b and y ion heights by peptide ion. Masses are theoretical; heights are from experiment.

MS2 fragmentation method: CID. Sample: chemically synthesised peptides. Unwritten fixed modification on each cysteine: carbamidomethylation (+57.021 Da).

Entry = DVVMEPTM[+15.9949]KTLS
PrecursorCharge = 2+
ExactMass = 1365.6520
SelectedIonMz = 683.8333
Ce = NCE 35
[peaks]
{215.103, 20} <b2>,{219.134, 20} <y2>,{314.171, 51} <b3>,{320.182, 6} <y3>,{397.210, 23} <y7^2>,
{445.212, 38} <b4>,{448.277, 30} <y4>,{524.246, 48} <b9^2>,{527.251, 37} <y9^2>,{574.254, 135} <b5>,
{574.770, 254} <b10^2>,{576.786, 53} <y10^2>,{595.312, 162} <y5>,{626.320, 513} <y11^2>,{631.312, 999} <b11^2>,
{671.307, 64} <b6>,{696.360, 17} <y6>,{772.355, 13} <b7>,{793.412, 101} <y7>,{919.390, 28} <b8>,
{922.455, 63} <y8>,{1047.485, 24} <b9>,{1053.495, 25} <y9>,{1148.533, 106} <b10>,{1152.564, 8} <y10>,
{1251.632, 1} <y11>,{1261.617, 4} <b11>

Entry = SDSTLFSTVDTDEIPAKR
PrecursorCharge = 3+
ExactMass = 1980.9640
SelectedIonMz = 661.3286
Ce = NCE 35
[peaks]
{187.629, 1} <y3^2>,{203.066, 20} <b2>,{236.156, 5} <y4^2>,{290.098, 18} <b3>,{292.698, 2} <y5^2>,
{303.214, 2} <y2>,{357.219, 14} <y6^2>,{374.251, 10} <y3>,{391.146, 25} <b4>,{414.732, 6} <y7^2>,
{465.256, 13} <y8^2>,{471.304, 50} <y4>,{504.230, 119} <b5>,{522.770, 37} <y9^2>,{572.304, 52} <y10^2>,
{584.388, 19} <y5>,{651.298, 48} <b6>,{666.344, 30} <y12^2>,{713.430, 17} <y6>,{738.330, 17} <b7>,
{739.878, 999} <y13^2>,{796.420, 308} <y14^2>,{828.457, 59} <y7>,{839.378, 11} <b8>,{846.944, 188} <y15^2>,
{929.505, 11} <y8>,{938.447, 7} <b9>,{947.973, 19} <y17^2>,{1044.532, 8} <y9>,{1053.474, 2} <b10>,
{1143.600, 5} <y10>,{1154.521, 8} <b11>,{1398.591, 2} <b13>,{1511.675, 1} <b14>

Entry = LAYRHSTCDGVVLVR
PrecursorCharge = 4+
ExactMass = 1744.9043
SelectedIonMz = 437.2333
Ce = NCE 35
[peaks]
{175.119, 19} <y1>,{185.128, 44} <b2>,{194.139, 51} <y3^2>,{214.455, 5} <b5^3>,{243.466, 431} <b6^3>,
{243.674, 431} <y4^2>,{274.187, 236} <y2>,{277.149, 9} <b7^3>,{293.208, 15} <y5^2>,{321.719, 6} <y6^2>,
{348.192, 2} <b3>,{364.696, 8} <b6^2>,{368.835, 12} <b9^3>,{387.271, 519} <y3>,{387.842, 200} <b10^3>,
{414.880, 31} <y11^3>,{415.219, 31} <b7^2>,{420.865, 383} <b11^3>,{453.887, 217} <b12^3>,{459.247, 1} <y8^2>,
{486.340, 609} <y4>,{491.582, 124} <b13^3>,{509.771, 12} <y9^2>,{521.268, 7} <y13^3>,{524.605, 39} <b14^3>,
{544.947, 17} <y14^3>,{552.748, 13} <b9^2>,{553.287, 9} <y10^2>,{581.259, 471} <b10^2>,{585.408, 11} <y5>,
{621.817, 196} <y11^2>,{630.793, 999} <b11^2>,{641.352, 1} <b5>,{680.327, 233} <b12^2>,{728.384, 2} <b6>,
{736.869, 13} <b13^2>,{757.457, 2} <y7>,{816.917, 1} <y14^2>,{829.432, 1} <b7>,{989.462, 1} <b8>

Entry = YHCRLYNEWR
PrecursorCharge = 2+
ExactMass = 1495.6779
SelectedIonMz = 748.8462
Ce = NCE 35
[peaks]
{301.130, 206} <b2>,{361.198, 821} <y2>,{365.676, 5} <b5^2>,{384.177, 11} <y5^2>,{447.208, 5} <b6^2>,
{461.160, 60} <b3>,{490.241, 71} <y3>,{504.229, 34} <b7^2>,{518.770, 25} <y7^2>,{568.751, 62} <b8^2>,
{598.785, 61} <y8^2>,{604.284, 60} <y4>,{617.261, 94} <b4>,{661.790, 98} <b9^2>,{667.315, 78} <y9^2>,
{730.345, 108} <b5>,{767.347, 75} <y5>,{880.431, 134} <y6>,{893.409, 64} <b6>,{1007.452, 98} <b7>,
{1036.532, 16} <y7>,{1136.494, 999} <b8>,{1196.563, 9} <y8>,{1322.573, 150} <b9>,{1333.622, 4} <y9>

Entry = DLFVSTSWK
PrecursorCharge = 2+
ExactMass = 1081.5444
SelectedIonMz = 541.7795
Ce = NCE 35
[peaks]
{229.118, 337} <b2>,{261.140, 3} <y4^2>,{333.192, 38} <y2>,{354.190, 2} <y6^2>,{376.187, 471} <b3>,
{420.224, 63} <y3>,{427.724, 291} <y7^2>,{475.255, 317} <b4>,{484.266, 8} <y8^2>,{521.272, 115} <y4>,
{562.287, 59} <b5>,{608.304, 727} <y5>,{663.335, 18} <b6>,{707.372, 787} <y6>,{750.367, 12} <b7>,
{854.441, 999} <y7>,{936.446, 19} <b8>,{967.525, 1} <y8>

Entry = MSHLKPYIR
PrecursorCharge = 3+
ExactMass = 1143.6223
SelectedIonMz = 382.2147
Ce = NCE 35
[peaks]
{175.119, 22} <y1>,{178.573, 2} <b3^2>,{219.080, 85} <b2>,{226.137, 7} <y3^2>,{235.115, 4} <b4^2>,
{274.663, 532} <y4^2>,{288.203, 58} <y2>,{299.163, 114} <b5^2>,{338.711, 459} <y5^2>,{356.139, 89} <b3>,
{395.253, 76} <y6^2>,{429.221, 16} <b7^2>,{451.266, 101} <y3>,{463.782, 534} <y7^2>,{469.223, 88} <b4>,
{485.763, 10} <b8^2>,{507.298, 999} <y8^2>,{548.319, 434} <y4>,{597.318, 51} <b5>,{676.414, 60} <y5>,
{789.498, 43} <y6>,{857.434, 1} <b7>

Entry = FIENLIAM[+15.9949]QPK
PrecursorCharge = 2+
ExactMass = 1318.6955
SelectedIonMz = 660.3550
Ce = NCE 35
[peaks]
{244.166, 72} <y2>,{261.160, 112} <b2>,{352.194, 1} <y6^2>,{372.224, 122} <y3>,{390.202, 77} <b3>,
{408.736, 9} <y7^2>,{504.245, 91} <b4>,{519.260, 290} <y4>,{530.279, 121} <y9^2>,{586.821, 25} <y10^2>,
{590.297, 975} <y5>,{617.329, 486} <b5>,{703.381, 999} <y6>,{730.413, 294} <b6>,{801.451, 74} <b7>,
{816.465, 137} <y7>,{930.508, 267} <y8>,{948.486, 142} <b8>,{1059.550, 379} <y9>,{1076.544, 167} <b9>,
{1172.634, 4} <y10>,{1173.597, 8} <b10>